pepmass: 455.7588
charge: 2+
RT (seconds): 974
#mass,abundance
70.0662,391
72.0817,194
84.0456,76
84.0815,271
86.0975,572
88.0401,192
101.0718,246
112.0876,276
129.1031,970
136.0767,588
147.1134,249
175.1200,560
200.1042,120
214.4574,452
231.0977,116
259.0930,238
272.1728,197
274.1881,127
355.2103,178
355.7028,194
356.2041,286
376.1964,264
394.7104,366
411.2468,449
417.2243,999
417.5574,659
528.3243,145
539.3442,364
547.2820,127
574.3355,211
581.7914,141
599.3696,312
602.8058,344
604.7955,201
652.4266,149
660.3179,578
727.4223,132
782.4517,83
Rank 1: EEIKHVR
Estimated confidence: high
Mass error: -0.2 ppm | Matched intensity: 28% | Backbone bonds with an ion: 5 of 6 | From protein: DNA/RNA-binding protein ALBA4 (ALBA4, A0A5K1K8Y8) | Position in protein: 295-301 | Taxon: Plasmodium falciparum | Precursor neutral mass: 909.503 Da | Order not shown by the fragments: none
Annotation:
ion	m/z
y1	175.1200
y2	274.1881
y3	411.2468
y4	539.3442
y5	652.4266
b2	259.0930
a2	231.0977
V immonium	72.0817
E-H2O immonium	84.0456
K-NH3 immonium	84.0815
L/I immonium	86.0975
R-NH3 immonium	112.0876

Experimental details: The sample material stems from Plasmodium falciparum 3D7. Sample details: strain: 3D7. Digestion protease: trypsin. Instrument: Q Exactive HF-X; fragmentation: HCD.